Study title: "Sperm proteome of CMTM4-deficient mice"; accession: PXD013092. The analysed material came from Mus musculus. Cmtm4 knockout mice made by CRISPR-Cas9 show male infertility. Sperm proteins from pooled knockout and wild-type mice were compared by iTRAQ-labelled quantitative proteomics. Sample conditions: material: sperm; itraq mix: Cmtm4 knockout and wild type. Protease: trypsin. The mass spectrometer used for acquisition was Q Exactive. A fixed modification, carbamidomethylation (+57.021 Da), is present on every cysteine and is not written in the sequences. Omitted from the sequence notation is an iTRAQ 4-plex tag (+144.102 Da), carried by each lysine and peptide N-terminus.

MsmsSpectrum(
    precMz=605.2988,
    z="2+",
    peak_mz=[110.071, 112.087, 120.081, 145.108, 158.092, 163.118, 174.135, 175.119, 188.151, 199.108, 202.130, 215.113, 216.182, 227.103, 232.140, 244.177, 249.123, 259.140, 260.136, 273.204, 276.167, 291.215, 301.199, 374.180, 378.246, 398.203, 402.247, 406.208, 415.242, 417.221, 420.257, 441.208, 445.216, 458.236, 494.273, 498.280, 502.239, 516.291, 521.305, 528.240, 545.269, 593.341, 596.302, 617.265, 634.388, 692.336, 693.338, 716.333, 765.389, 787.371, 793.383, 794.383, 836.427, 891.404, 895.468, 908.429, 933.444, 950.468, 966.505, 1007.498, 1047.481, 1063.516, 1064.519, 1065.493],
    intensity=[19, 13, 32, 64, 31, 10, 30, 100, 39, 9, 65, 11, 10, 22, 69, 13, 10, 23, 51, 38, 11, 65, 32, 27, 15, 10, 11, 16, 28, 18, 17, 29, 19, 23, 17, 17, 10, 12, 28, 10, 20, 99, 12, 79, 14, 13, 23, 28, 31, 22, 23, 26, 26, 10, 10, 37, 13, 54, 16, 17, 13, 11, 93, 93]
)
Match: DNAGDVAFTR (prob. 0.90)
Chemical formula: C48[13C]3H80N15[15N]O18; Error: -6.4 ppm; Explained intensity: 47%; Bonds covered: 9 of 9; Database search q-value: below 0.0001; Protein match: Lactotransferrin (Ltf, P08071); Residues: 219-228; Observed mass: 1208.583 Da; Stretches of unproven order: none
Fragment annotation:
112.087,immonium R-NH3
120.081,immonium F
145.108,whole tag
158.092,y_1-NH3
175.119,y_1
232.140,a_1
249.123,internal-FT
259.140,y_2-NH3
260.136,b_1
276.167,y_2
374.180,b_2
406.208,y_3-NH3
417.221,a_3
445.216,b_3
494.273,y_4
502.239,b_4
593.341,y_5
596.302,precursor-H2O(2+)
617.265,b_5
716.333,b_6
765.389,y_7
787.371,b_7
836.427,y_8
933.444,y_9-NH3
950.468,y_9